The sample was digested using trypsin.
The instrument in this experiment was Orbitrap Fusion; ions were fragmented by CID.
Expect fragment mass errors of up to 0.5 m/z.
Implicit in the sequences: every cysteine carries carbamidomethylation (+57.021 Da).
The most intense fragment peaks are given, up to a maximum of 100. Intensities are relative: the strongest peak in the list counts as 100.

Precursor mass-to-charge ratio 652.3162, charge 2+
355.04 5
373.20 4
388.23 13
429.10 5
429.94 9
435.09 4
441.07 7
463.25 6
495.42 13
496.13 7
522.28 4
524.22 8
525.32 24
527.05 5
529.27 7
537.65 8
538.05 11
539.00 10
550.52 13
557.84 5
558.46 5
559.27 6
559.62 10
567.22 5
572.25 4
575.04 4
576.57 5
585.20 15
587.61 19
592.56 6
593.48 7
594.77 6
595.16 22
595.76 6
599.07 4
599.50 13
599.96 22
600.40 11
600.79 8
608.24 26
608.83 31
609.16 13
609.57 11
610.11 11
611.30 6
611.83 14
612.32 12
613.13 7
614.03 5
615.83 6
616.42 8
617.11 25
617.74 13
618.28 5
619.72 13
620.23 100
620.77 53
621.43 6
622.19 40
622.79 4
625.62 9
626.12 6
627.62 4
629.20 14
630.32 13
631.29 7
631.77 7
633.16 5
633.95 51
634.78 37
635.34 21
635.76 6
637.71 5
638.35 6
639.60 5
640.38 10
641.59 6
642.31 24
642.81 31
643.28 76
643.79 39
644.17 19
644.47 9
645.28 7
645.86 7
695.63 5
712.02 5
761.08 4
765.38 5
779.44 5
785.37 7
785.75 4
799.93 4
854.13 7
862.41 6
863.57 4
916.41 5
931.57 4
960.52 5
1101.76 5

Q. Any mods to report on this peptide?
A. Yes; oxidation on M6.

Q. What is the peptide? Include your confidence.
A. ANEGFM(ox)IHNVR
Reliability: firm, 98%

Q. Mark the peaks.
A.
355.04	b4-NH3
388.23	y3
495.42	y8(2+)
525.32	y4
617.11	y10(2+)
643.28	precursor-H2O(2+)
779.44	b7
785.37	y6
916.41	b8

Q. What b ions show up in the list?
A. b7 and b8.

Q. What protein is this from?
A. Protein MEI2-like 1 (ML1, Q8W4I9), residues 519 to 529 (not unique: other genes encoding it, 3).

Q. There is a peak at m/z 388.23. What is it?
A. That peak, m/z 388.23, is y3: the last 3 residues (NVR), charge 1+.

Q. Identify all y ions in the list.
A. y3, y4, y6, y8 and y10.